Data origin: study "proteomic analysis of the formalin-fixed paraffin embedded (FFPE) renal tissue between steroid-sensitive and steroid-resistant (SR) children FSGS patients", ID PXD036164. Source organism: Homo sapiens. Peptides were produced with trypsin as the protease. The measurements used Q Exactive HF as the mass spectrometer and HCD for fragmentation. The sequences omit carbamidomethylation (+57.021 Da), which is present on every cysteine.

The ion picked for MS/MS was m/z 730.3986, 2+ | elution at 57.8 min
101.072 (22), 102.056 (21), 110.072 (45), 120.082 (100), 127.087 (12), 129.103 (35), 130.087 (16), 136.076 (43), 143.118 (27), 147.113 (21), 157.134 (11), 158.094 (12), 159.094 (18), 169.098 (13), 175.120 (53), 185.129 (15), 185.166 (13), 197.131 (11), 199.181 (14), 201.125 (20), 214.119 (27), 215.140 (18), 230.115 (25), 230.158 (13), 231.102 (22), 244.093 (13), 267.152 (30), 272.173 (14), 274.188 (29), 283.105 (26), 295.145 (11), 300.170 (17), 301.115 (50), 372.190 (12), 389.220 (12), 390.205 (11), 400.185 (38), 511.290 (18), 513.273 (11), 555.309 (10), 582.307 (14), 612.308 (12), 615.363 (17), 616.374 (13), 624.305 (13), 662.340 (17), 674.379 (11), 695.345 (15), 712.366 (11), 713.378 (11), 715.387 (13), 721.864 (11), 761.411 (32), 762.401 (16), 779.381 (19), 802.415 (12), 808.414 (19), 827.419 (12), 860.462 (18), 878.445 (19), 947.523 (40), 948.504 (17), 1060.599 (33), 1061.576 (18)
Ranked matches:
1) (fo)-NTGVISVVTTGLDR: 90%
Chemical formula: C61H106N18O23; Precursor mass error: +10.1 ppm; Matched intensity: 26%; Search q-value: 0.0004; Taxon: Homo sapiens
Ion assignments: 158.094 [y1-17] | 175.120 [y1] | 244.093 [b2] | 283.105 [b3-18] | 301.115 [b3] | 372.190 [a4] | 400.185 [b4] | 513.273 [b5] | 662.340 [y6] | 721.864 [prec-17^2+] | 761.411 [y7] | 947.523 [y9] | 1060.599 [y10]